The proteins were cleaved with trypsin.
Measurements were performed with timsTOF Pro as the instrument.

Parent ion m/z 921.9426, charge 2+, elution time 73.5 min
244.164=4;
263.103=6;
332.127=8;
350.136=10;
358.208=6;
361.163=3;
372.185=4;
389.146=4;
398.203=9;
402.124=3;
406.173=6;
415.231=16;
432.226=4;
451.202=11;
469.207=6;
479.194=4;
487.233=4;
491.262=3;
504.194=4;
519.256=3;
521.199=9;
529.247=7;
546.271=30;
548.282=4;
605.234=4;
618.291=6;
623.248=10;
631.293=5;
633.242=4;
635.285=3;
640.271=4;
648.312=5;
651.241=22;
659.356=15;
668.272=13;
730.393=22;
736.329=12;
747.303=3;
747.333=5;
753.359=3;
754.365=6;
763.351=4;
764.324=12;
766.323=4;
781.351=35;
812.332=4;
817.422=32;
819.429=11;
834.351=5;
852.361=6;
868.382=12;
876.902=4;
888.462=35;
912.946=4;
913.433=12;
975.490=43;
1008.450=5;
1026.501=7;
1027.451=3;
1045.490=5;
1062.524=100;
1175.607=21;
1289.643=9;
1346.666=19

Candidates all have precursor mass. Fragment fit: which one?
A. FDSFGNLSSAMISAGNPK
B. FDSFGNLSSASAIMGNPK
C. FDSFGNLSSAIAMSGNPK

Answer: B
b and y ions matched: 15 for A, 18 for B and 15 for C.

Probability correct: 0.99
Annotated peaks: 244.164 is y2, 358.208 is y3, 415.231 is y4, 546.271 is y5, 659.356 is y6, 730.393 is y7, 817.422 is y8, 888.462 is y9, 975.490 is y10, 1062.524 is y11, 1175.607 is y12, 1289.643 is y13, 1346.666 is y14, 263.103 is b2, 350.136 is b3, 668.272 is b6, 781.351 is b7, 868.382 is b8, 398.203 is y4-NH3, 529.247 is y5-NH3, 1045.490 is y11-NH3, 332.127 is b3-H2O, 479.194 is b4-H2O, 651.241 is b6-NH3, 763.351 is b7-H2O, 764.324 is b7-NH3, 1008.450 is b10-H2O, 640.271 is a6, 753.359 is a7, 913.433 is prec-NH3^2+, 372.185 is int(GNLS), 406.173 is int(SFGN), 432.226 is int(FGNL)